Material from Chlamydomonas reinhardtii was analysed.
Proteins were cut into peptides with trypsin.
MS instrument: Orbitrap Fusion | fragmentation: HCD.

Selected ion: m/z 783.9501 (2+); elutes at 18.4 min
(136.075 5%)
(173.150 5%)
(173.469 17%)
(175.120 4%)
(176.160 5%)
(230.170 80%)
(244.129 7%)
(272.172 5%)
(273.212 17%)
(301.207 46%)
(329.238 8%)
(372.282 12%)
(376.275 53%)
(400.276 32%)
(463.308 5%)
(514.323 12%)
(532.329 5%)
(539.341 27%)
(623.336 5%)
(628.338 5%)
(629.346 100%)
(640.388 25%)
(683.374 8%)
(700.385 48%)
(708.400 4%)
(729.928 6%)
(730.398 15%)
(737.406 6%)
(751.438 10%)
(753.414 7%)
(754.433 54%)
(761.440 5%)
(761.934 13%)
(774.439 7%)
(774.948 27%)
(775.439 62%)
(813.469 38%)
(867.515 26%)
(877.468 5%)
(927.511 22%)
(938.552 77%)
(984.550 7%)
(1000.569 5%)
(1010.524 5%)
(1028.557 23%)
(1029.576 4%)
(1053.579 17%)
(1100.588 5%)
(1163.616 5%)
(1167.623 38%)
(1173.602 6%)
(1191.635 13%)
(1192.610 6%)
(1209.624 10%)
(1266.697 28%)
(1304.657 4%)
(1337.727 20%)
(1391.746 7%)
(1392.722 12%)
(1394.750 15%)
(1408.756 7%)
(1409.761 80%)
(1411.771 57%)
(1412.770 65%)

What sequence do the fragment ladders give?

The uncharged mass of the precursor at m/z 783.9501 (2+) is 1565.886 Da.

y series, C-terminal residue first, counted from water plus a proton (19.018):
y1 376.275: +357.257 = K(+229.16)
y2 539.341: +163.066 = Y
y3 640.388: +101.047 = T
y4 754.433: +114.045 = N
y5 867.515: +113.082 = L/I
y6 938.552: +71.037 = A
y7 1053.579: +115.027 = D
y8 1167.623: +114.044 = N
y9 1266.697: +99.074 = V
MH+ minus the last y ion: 300.20 = A with the terminal +229.16

Series: b; read from: N-terminus; start: a proton (1.007):
b1 301.207: +300.200 = A with the terminal +229.16
b2 400.276: +99.069 = V
b3 514.323: +114.047 = N
b4 629.346: +115.023 = D
b5 700.385: +71.039 = A
b6 813.469: +113.084 = L/I
b7 927.511: +114.042 = N
b8 1028.557: +101.046 = T
Beyond the last b ion, up to the whole peptide (MH+, less water): 520.33 = a gap consistent with K(+229.16) + Y

The peptide (tmt)-AVNDAINTYK(tmt) is the match, with a theoretical mass of 1565.882 Da. Telling L from I takes more than these masses.

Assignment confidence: very high, 99%
Peak labels:
- 376.275: y1
- 539.341: y2
- 640.388: y3
- 754.433: y4
- 867.515: y5
- 938.552: y6
- 1053.579: y7
- 1167.623: y8
- 1266.697: y9
- 301.207: b1
- 400.276: b2
- 514.323: b3
- 629.346: b4
- 700.385: b5
- 813.469: b6
- 927.511: b7
- 1028.557: b8
- 737.406: y4-NH3
- 1173.602: b9-H2O
- 273.212: a1
- 372.282: a2
- 1000.569: a8
- 774.948: parent-H2O^2
- 775.439: parent-NH3^2
- 136.075: imm. Y
- 230.170: tag ion